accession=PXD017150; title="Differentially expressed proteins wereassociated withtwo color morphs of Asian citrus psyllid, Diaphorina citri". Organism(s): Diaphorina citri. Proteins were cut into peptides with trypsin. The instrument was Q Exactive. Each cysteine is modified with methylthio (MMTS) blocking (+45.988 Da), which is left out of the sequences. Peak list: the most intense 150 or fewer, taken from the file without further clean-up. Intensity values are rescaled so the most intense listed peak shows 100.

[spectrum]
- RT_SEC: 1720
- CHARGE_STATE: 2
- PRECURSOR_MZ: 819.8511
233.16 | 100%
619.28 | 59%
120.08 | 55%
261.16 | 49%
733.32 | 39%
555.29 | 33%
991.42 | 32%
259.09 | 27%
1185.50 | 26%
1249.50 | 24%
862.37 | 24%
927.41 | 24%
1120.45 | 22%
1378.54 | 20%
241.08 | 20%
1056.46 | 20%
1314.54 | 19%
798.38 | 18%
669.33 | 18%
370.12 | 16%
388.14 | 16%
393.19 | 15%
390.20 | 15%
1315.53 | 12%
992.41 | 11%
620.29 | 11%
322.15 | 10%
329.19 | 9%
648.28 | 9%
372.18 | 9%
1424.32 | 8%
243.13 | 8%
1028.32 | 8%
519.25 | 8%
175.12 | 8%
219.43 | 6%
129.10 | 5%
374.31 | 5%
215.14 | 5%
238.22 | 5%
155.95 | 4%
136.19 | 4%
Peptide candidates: {"FLEEEEENPEAM(+15.99)R": 0.99}
Modifications: oxidation on M12; Formula: C68H103N17O28S; Precursor mass error: -0.2 ppm; Observed mass: 1637.688 Da
Matched peaks: 120.08 [immonium F] | 175.12 [y1] | 215.14 [internal LE-CO] | 233.16 [a2] | 241.08 [internal EE-H2O] | 243.13 [internal LE] | 259.09 [internal EE] | 261.16 [b2] | 322.15 [y2] | 329.19 [y3-CH4SO] | 370.12 [internal EEE-H2O] | 388.14 [internal EEE] | 390.20 [b3] | 393.19 [y3] | 519.25 [b4] | 555.29 [y5-CH4SO] | 619.28 [y5] | 620.29 [a5] | 648.28 [b5] | 669.33 [y6-CH4SO] | 733.32 [y6] | 798.38 [y7-CH4SO] | 862.37 [y7] | 927.41 [y8-CH4SO] | 991.42 [y8] | 1056.46 [y9-CH4SO] | 1120.45 [y9] | 1185.50 [y10-CH4SO] | 1249.50 [y10] | 1314.54 [y11-CH4SO] | 1315.53 [y11-CH4SO iso1] | 1378.54 [y11]